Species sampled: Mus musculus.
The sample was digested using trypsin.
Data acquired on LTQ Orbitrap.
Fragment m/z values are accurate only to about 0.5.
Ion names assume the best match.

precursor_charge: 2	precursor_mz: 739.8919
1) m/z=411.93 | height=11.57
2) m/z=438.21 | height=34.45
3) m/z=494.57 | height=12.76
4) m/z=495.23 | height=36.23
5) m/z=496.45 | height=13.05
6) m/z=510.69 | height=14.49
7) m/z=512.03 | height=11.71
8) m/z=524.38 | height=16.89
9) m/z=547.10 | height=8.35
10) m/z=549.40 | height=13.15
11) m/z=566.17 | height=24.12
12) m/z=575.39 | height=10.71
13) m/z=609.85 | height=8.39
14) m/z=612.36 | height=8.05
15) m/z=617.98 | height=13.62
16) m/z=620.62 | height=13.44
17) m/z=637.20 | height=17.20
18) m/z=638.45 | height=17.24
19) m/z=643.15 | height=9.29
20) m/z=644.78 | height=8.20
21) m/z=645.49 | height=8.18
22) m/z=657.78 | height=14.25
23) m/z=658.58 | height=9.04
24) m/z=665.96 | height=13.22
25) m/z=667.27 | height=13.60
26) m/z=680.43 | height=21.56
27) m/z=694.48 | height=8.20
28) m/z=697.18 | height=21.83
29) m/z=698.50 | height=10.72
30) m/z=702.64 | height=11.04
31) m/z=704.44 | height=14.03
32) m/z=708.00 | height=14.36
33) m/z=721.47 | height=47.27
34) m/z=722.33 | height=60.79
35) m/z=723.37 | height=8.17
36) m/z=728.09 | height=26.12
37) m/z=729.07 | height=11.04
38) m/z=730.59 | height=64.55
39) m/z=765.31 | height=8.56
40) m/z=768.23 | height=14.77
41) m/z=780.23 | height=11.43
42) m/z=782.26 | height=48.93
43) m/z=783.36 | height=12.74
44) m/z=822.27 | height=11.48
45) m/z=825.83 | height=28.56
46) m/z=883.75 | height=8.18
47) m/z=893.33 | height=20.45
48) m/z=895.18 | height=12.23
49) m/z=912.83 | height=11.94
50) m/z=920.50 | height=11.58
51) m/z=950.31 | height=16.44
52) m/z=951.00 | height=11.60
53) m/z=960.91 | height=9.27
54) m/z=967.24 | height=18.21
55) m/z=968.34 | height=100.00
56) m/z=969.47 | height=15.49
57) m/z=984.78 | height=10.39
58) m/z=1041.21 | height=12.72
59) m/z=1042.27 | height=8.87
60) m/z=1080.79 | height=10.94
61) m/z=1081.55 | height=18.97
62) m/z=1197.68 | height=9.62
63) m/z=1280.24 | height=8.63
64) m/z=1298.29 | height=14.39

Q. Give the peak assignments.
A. y3 at 438.21, y4 at 495.23, y5 at 566.17, y6 at 667.27, b6 at 697.18, parent-H2O++ at 730.59, y7 at 782.26, y7 iso1 at 783.36, y8-H2O at 950.31, y8 at 968.34, y8 iso1 at 969.47, y9 at 1081.55

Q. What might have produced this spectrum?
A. VNLAIWDTAGQER(+6.02) [0.99]

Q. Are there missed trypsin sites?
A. There are none.

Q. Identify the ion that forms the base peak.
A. The ion y8 gives the peak at m/z 968.34; it corresponds to the last 8 residues (WDTAGQER), charge 1+.

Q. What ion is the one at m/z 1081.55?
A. m/z 1081.55, ion y9, the last 9 residues (IWDTAGQER), charge 1+.